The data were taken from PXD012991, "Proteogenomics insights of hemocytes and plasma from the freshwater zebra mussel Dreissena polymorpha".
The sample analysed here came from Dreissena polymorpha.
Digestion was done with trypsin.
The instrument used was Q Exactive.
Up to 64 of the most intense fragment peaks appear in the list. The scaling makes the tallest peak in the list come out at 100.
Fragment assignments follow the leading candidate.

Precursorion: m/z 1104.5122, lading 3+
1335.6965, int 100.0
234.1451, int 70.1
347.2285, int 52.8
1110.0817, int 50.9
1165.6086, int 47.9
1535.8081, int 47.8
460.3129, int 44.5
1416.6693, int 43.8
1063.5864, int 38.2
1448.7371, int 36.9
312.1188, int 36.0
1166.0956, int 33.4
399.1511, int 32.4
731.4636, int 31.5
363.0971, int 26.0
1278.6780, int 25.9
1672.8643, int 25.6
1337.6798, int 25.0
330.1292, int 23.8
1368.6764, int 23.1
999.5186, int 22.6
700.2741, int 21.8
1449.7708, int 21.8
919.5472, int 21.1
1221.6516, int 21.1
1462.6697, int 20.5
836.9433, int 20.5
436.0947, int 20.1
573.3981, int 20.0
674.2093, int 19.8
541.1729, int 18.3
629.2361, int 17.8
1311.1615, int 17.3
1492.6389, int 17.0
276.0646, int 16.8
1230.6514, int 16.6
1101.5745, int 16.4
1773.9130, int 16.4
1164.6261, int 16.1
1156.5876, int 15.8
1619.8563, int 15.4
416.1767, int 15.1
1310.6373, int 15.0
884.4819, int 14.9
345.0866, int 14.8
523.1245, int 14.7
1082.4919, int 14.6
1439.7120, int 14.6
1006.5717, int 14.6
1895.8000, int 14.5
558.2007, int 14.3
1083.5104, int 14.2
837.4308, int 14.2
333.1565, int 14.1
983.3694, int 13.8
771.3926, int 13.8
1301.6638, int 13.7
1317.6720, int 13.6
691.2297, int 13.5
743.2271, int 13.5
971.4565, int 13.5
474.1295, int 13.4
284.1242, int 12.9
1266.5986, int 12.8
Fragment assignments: none
Shortlist: unknown
Neutral mass: 3310.515 Da